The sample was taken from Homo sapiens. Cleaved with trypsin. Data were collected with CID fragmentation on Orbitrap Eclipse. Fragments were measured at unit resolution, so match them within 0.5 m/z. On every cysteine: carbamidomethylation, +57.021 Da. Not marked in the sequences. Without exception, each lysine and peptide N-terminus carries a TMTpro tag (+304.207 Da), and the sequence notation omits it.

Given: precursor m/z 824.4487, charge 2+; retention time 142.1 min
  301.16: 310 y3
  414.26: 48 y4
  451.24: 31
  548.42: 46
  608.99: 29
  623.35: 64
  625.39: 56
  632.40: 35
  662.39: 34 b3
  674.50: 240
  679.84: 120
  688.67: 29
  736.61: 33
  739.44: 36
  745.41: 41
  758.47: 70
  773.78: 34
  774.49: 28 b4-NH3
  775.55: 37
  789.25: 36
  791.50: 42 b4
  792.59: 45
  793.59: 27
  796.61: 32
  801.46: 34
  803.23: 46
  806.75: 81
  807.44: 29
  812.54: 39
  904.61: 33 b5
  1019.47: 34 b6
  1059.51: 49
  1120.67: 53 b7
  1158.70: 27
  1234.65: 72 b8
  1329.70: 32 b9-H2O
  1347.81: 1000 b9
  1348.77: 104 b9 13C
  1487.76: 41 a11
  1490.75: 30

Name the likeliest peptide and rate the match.
1. PFLELDTNLPAN, probability 99%